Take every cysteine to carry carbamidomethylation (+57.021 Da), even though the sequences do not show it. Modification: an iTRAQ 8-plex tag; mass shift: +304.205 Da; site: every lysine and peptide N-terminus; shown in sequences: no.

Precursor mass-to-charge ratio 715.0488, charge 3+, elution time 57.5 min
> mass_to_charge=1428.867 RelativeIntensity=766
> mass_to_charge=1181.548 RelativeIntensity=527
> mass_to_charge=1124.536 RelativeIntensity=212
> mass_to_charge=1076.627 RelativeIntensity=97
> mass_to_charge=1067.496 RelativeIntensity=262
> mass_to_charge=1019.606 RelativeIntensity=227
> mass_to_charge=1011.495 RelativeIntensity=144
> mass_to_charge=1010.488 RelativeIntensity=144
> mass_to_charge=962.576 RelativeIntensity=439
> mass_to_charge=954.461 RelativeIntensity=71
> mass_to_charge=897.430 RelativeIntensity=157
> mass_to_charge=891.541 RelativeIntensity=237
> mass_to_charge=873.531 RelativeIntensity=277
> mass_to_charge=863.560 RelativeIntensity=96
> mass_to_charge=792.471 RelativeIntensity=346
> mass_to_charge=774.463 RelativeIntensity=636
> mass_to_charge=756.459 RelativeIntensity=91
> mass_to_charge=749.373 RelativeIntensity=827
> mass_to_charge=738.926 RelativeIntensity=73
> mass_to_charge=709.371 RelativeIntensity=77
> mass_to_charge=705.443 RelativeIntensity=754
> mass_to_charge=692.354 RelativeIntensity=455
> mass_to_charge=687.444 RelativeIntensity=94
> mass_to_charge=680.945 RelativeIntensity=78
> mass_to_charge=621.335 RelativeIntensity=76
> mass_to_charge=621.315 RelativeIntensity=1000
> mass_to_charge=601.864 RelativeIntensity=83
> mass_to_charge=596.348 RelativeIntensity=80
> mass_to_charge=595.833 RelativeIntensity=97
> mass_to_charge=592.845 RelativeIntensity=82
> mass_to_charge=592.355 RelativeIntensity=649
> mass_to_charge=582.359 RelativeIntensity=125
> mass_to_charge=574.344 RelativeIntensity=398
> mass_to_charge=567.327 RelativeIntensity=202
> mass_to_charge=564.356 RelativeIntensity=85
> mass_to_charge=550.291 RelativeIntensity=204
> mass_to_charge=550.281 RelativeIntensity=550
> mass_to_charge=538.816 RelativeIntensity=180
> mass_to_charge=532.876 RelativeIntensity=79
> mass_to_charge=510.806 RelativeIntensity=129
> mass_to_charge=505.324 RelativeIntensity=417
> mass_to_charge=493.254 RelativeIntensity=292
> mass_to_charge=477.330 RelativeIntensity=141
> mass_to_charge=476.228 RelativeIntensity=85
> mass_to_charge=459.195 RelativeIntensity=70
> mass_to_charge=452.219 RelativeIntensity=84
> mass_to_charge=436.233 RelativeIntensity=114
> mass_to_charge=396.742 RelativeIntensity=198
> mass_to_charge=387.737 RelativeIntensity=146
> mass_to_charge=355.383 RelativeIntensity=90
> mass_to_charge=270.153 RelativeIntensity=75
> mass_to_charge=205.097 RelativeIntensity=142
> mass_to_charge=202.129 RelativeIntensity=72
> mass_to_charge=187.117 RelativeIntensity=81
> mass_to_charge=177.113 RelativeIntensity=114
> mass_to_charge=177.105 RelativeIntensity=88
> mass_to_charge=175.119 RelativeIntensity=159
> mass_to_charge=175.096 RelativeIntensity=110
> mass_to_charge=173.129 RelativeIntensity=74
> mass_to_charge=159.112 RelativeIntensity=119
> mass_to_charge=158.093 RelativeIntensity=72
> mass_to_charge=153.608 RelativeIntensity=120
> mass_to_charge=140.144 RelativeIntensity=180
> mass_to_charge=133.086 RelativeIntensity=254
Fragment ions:
* 158.093 = y(1)-NH3
* 175.119 = y(1)
* 205.097 = int(GF)
* 436.233 = y(4)
* 476.228 = y(5)-NH3
* 477.330 = a(2)
* 493.254 = y(5)
* 505.324 = b(2)
* 550.281 = y(6)
* 564.356 = a(3)
* 574.344 = b(3)-H2O
* 592.355 = b(3)
* 621.315 = y(7)
* 687.444 = b(4)-H2O
* 692.354 = y(8)
* 705.443 = b(4)
* 709.371 = precursor-NH3^3
* 749.373 = y(9)
* 774.463 = b(5)-H2O
* 792.471 = b(5)
* 873.531 = b(6)-H2O
* 891.541 = b(6)
* 962.576 = b(7)
* 1010.488 = y(12)
* 1011.495 = y(12) isotope
* 1019.606 = b(8)
* 1067.496 = y(13)
* 1076.627 = b(9)
* 1124.536 = y(14)
* 1181.548 = y(15)
Leading candidate: SISISVAGGGGGFGAAGGFGGR 0.99
PTMs: only the fixed ones
Elemental formula: C86[13C]7H147N28[15N]O29
Cleavages seen: 16 of 21
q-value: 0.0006
Organism: Homo sapiens
Residues the ladder does not order: S1-I2, G11-F13, F19-G21

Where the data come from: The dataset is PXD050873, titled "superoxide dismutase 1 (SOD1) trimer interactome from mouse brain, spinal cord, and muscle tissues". Sampled organism(s): Mus musculus. Digestion protease: trypsin. The experiment used 5800 TOF/TOF as its mass spectrometer.